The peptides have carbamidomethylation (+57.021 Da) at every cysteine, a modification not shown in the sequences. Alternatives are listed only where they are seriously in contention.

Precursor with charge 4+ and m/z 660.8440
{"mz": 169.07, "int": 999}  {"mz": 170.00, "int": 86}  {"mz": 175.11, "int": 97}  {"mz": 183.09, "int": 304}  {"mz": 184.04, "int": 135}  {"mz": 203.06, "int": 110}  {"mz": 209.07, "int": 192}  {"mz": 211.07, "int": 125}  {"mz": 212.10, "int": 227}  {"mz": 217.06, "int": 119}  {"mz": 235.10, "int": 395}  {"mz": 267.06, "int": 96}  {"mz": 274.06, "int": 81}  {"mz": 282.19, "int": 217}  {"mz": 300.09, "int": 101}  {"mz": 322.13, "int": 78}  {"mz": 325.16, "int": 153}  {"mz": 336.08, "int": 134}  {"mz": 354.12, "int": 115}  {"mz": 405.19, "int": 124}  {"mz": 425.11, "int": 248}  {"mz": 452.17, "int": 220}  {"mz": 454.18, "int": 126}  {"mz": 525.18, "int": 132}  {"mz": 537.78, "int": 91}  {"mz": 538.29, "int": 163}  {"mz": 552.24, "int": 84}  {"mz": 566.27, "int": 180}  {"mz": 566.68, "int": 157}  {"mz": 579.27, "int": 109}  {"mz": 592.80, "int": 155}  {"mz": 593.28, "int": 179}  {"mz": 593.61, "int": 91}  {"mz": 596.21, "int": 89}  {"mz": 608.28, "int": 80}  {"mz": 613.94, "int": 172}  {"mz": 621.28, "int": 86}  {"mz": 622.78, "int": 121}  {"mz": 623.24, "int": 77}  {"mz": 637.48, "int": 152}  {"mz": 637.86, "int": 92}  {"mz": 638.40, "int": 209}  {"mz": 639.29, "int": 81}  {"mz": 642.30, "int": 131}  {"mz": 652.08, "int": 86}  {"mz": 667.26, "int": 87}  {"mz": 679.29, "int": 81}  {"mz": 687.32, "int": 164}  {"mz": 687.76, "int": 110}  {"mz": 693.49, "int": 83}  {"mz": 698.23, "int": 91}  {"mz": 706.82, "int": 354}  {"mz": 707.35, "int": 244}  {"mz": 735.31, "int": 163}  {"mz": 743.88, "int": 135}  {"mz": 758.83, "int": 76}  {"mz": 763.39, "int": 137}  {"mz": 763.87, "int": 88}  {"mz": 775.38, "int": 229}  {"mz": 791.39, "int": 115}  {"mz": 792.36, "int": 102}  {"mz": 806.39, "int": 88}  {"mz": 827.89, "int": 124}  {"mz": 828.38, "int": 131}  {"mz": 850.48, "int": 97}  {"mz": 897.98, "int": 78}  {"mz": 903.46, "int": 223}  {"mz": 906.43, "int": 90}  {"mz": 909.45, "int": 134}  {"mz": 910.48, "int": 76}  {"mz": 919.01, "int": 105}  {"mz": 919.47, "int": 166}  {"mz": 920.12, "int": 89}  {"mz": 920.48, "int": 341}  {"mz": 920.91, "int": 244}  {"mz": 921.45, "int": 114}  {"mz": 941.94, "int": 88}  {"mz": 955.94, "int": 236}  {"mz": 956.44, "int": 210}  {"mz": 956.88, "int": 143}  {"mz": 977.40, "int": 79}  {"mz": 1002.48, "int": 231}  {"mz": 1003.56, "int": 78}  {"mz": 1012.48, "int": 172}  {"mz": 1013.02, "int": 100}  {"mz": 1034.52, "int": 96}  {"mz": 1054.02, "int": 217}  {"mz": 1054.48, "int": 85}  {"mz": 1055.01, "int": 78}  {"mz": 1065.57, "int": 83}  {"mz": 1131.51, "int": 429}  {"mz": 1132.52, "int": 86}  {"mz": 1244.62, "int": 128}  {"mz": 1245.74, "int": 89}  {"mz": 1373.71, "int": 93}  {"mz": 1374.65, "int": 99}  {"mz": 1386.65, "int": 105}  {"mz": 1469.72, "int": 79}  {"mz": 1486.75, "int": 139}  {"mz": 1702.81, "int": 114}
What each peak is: b2 at 169.07, y2-18 at 217.06, y2 at 235.10, b3 at 282.19, y3 at 336.08, b11(2+) at 592.80, b12(2+) at 642.30, y12(2+) or y18(3+) at 679.29, b13(2+) at 706.82, b7 at 735.31, b14(2+) at 763.39, b8 at 806.39, b15(2+) at 828.38, b9 at 919.47, y20(2+) at 1131.51
ID: APLPNLEALHQVEIELSEHALTTD
Est. probability: 0.99
Molecular formula: C116H186N30O40 | Calculated monoisotopic mass: 2639.3443 Da | Mass error: +1.0 ppm | Explained intensity: 25% | Precursor neutral mass: 2639.347 Da | Cleavage: one end was not made by the enzyme | Order not fixed by the main ion series: A1-P2, N5-E7, H10-Q11, L16-L21, T23-D24

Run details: enzyme=trypsin. Peptides were fragmented with HCD. Fragment tolerance: 0.5 m/z.